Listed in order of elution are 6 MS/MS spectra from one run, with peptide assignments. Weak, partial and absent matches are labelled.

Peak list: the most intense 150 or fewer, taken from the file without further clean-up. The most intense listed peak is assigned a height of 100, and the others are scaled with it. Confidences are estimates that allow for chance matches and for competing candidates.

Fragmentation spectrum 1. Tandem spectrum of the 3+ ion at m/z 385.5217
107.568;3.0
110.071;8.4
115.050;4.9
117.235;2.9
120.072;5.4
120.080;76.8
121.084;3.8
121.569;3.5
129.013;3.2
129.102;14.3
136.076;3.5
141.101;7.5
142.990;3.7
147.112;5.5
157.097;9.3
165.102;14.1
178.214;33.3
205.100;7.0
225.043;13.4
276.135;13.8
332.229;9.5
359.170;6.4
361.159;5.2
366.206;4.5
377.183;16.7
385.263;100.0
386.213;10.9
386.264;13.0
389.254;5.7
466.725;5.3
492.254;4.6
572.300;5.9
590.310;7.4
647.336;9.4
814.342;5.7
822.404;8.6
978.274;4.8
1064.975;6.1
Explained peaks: 120.080 [F immonium], 121.084 [F immonium isotope], 129.102 [y1-H2O], 147.112 [y1], 276.135 [b2], 359.170 [b3-H2O], 377.183 [b3], 389.254 [y2], 647.336 [y4]
Putative IDs:
1. FQTMEEK(+114.04)K, probability 98%
Molecular formula: C49H79N13O17S | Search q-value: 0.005 | Protein match: Large ribosomal subunit protein uL3 (RPL3, P39023)

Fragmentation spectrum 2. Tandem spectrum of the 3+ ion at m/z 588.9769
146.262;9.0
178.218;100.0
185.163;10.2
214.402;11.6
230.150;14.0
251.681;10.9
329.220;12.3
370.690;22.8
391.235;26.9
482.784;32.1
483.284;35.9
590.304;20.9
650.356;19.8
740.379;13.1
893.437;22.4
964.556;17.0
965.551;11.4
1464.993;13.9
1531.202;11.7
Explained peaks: 230.150 [b2], 329.220 [b3], 391.235 [y3], 650.356 [y6], 893.437 [y8]
Putative IDs:
1. TKVEATK(+114.04)NETSAPFK, probability 90%
Molecular formula: C76H125N21O27 | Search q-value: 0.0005 | Protein match: Bifunctional glutamate/proline--tRNA ligase (EPRS1, P07814)

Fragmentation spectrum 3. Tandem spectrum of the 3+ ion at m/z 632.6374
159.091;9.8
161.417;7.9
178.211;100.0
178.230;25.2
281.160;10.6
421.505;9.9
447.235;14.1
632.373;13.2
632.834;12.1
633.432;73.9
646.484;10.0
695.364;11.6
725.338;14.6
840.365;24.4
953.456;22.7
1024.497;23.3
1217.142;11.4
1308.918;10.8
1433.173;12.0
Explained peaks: 159.091 [W immonium], 447.235 [y3], 725.338 [y5], 840.365 [y6], 953.456 [y7], 1024.497 [y8]
Putative IDs:
1. AAVSGDEK(+114.04)ALDMFNWK, probability 90%
Molecular formula: C83H126N22O27S | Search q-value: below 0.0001 | Protein match: Intraflagellar transport protein 140 homolog (IFT140, Q96RY7)

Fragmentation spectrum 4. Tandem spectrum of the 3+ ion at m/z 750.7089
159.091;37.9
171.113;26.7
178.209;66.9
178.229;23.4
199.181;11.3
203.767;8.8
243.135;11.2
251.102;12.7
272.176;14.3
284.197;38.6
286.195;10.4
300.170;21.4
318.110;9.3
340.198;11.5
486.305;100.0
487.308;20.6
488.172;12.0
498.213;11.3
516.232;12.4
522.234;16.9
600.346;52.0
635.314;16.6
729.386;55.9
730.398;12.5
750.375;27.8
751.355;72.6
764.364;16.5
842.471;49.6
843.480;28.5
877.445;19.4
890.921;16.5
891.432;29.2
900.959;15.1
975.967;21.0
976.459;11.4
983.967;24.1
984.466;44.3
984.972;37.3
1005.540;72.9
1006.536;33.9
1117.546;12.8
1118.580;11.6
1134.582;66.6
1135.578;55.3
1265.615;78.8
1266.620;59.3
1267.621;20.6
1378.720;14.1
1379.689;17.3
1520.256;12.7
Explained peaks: 159.091 [W immonium], 171.113 [b2], 243.135 [int LE], 272.176 [int IW-CO], 284.197 [b3], 300.170 [int IW], 340.198 [int PK(+114.04)], 486.305 [y3], 487.308 [y3 isotope], 600.346 [y4], 729.386 [y5], 842.471 [y6], 843.480 [y6 isotope], 890.921 [y14++], 983.967 [y15++], 984.466 [y15++ isotope], 984.972 [y15++ 2nd isotope], 1005.540 [y7], 1006.536 [y7 isotope], 1117.546 [y8-NH3], 1134.582 [y8], 1135.578 [y8 isotope], 1265.615 [y9], 1266.620 [y9 isotope], 1267.621 [y9 2nd isotope], 1378.720 [y10]
Putative IDs:
1. GIIWGEDTLMEYLENPK(+114.04)K, probability 90%
2. GIIWGEDTLMEYLENPKK(+114.04), probability 5%
These differ only in where the modification sits.
Molecular formula: C101H156N24O32S | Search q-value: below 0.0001 | Protein match: Cytochrome c (CYCS, P99999)
Likely also present: DYFEQYGKIEVIEIMTDR, 3+, precursor 750.36. Ions: 522.234 [y4], 635.314 [y5], 764.364 [y6], 877.445 [y7]

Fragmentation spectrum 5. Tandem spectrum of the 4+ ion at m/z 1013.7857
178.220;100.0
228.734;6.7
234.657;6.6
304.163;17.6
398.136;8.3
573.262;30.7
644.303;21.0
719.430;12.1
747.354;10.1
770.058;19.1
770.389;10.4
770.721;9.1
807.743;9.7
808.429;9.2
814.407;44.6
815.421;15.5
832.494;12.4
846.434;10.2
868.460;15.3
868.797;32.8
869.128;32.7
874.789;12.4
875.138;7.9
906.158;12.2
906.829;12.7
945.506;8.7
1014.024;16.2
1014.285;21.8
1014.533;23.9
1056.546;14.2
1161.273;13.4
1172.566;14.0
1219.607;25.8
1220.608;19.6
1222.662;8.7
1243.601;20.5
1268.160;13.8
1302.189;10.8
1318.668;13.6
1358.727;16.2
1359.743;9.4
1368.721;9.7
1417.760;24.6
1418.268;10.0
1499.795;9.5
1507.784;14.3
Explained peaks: 304.163 [y2], 573.262 [y5], 644.303 [y6], 719.430 [b7], 770.058 [b22+++], 770.389 [b22+++ isotope], 770.721 [b22+++ 2nd isotope], 807.743 [b23+++], 814.407 [y8], 832.494 [b8], 1056.546 [y9], 1219.607 [y10], 1220.608 [y10 isotope], 1302.189 [b25-H2O++], 1318.668 [y11], 1358.727 [b26-H2O++]
Putative IDs:
1. AGLLHNILPSQSTDLHHSVGTELLSLVYK(+114.04)GIAPGDER, probability 90%
Molecular formula: C178H287N51O57 | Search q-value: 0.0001 | Protein match: DNA-dependent protein kinase catalytic subunit (PRKDC, P78527)

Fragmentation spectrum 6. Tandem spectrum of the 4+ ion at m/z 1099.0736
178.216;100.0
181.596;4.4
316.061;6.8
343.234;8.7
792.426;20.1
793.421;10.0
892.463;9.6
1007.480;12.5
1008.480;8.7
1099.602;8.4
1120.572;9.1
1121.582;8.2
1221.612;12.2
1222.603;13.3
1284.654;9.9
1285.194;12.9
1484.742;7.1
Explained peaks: 343.234 [y3], 792.426 [b6], 1007.480 [y9], 1008.480 [y9 isotope], 1120.572 [y10], 1121.582 [y10 isotope], 1221.612 [y11]
Putative IDs:
1. TK(+114.04)STFLPPLPTSVQNLAHPPEVVLTDFQTLDGSQYNPVK, probability 60%
2. another sequence or form, probability 40%

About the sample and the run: Organism of origin: Homo sapiens. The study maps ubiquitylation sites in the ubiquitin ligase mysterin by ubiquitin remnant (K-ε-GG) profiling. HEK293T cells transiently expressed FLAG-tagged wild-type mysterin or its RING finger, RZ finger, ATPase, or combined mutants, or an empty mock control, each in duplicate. Peptides were generated by digestion with trypsin. The instrument was Orbitrap Fusion Lumos, and the fragmentation method was HCD.